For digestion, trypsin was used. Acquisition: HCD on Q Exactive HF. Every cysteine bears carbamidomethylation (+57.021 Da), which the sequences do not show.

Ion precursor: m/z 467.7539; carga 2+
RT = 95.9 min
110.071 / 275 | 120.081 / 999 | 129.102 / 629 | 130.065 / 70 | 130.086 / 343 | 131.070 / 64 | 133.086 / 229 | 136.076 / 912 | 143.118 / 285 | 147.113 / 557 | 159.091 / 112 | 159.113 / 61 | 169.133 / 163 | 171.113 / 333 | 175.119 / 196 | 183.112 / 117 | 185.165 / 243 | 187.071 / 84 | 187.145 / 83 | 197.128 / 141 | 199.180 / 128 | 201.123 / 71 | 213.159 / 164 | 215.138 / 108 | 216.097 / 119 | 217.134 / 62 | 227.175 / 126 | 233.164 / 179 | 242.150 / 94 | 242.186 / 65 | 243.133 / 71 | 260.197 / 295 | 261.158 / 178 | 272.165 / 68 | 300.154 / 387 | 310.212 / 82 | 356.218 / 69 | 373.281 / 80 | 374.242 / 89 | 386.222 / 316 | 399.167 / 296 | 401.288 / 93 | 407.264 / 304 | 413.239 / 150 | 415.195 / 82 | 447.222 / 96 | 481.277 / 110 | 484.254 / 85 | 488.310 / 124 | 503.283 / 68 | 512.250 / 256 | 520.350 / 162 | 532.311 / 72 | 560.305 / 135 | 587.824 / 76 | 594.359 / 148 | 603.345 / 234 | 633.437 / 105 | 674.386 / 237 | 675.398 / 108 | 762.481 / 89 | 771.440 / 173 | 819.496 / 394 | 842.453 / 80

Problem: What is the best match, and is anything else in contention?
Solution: YPWDIIK (near certain, 99%)

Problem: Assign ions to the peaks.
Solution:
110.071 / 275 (none) | 120.081 / 999 (none) | 129.102 / 629 (y1-H2O+) | 130.065 / 70 (none) | 130.086 / 343 (y1-NH3+) | 131.070 / 64 (none) | 133.086 / 229 (none) | 136.076 / 912 (Imm-Y) | 143.118 / 285 (none) | 147.113 / 557 (y1+) | 159.091 / 112 (Imm-W) | 159.113 / 61 (none) | 169.133 / 163 (none) | 171.113 / 333 (none) | 175.119 / 196 (none) | 183.112 / 117 (none) | 185.165 / 243 (none) | 187.071 / 84 (none) | 187.145 / 83 (none) | 197.128 / 141 (none) | 199.180 / 128 (none) | 201.123 / 71 (none) | 213.159 / 164 (none) | 215.138 / 108 (none) | 216.097 / 119 (none) | 217.134 / 62 (none) | 227.175 / 126 (none) | 233.164 / 179 (none) | 242.150 / 94 (none) | 242.186 / 65 (y2-H2O+) | 243.133 / 71 (none) | 260.197 / 295 (y2+) | 261.158 / 178 (none) | 272.165 / 68 (none) | 300.154 / 387 (none) | 310.212 / 82 (none) | 356.218 / 69 (none) | 373.281 / 80 (y3+) | 374.242 / 89 (none) | 386.222 / 316 (y6++) | 399.167 / 296 (internal PWD) | 401.288 / 93 (none) | 407.264 / 304 (none) | 413.239 / 150 (none) | 415.195 / 82 (internal WDI) | 447.222 / 96 (none) | 481.277 / 110 (none) | 484.254 / 85 (none) | 488.310 / 124 (y4+) | 503.283 / 68 (none) | 512.250 / 256 (internal PWDI) | 520.350 / 162 (none) | 532.311 / 72 (none) | 560.305 / 135 (none) | 587.824 / 76 (none) | 594.359 / 148 (none) | 603.345 / 234 (none) | 633.437 / 105 (none) | 674.386 / 237 (y5+) | 675.398 / 108 (none) | 762.481 / 89 (none) | 771.440 / 173 (y6+) | 819.496 / 394 (none) | 842.453 / 80 (none)

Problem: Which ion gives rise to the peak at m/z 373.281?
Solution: You are looking at y3+ at m/z 373.281, which corresponds to the last 3 residues (IIK), charge 1+.

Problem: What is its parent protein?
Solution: Medium-chain specific acyl-CoA dehydrogenase, mitochondrial (GEV33_010775, A0A8J6L9G6), residues 67 to 73.

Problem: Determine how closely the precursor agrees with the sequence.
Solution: The m/z should be 467.7553 in theory, so the error is -2.9 ppm.

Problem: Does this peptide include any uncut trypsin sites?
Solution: None.